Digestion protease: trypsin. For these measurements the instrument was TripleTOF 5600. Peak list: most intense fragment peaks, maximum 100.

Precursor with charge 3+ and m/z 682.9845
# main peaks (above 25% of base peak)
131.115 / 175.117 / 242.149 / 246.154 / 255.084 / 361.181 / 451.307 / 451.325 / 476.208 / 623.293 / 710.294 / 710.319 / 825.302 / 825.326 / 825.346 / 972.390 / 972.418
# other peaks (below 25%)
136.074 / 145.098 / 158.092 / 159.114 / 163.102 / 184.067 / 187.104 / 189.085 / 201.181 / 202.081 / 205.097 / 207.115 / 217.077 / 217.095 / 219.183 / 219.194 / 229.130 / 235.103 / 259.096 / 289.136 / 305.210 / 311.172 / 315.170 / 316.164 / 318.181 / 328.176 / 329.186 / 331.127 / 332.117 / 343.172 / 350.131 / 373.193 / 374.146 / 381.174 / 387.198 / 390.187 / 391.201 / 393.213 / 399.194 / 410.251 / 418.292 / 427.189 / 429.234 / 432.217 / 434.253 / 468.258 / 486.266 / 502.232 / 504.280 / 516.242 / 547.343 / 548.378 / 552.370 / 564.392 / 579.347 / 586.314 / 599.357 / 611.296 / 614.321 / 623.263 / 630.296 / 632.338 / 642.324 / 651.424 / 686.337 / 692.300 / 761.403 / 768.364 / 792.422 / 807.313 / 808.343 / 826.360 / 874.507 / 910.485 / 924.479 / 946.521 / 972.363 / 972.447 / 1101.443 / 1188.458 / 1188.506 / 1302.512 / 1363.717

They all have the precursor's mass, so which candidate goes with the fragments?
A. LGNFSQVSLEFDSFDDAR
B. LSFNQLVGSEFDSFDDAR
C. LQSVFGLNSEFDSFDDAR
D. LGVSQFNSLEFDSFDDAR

Choice C (LQSVFGLNSEFDSFDDAR).

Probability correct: 99%
Fragment matches: 158.092 = y1-NH3+ | 175.117 = y1+ | 229.130 = y2-NH3+ | 242.149 = b2+ | 246.154 = y2+ | 311.172 = b3-H2O+ | 318.181 = internal FGL | 329.186 = b3+ | 343.172 = y3-H2O+ | 350.131 = internal FDS | 361.181 = y3+ | 476.208 = y4+ | 614.321 = b6-H2O+ | 632.338 = b6+ | 692.300 = y6-H2O+ | 710.319 = y6+ | 807.313 = y7-H2O+ | 825.346 = y7+ | 972.418 = y8+ | 1101.443 = y9+ | 1188.458 = y10+ | 1302.512 = y11+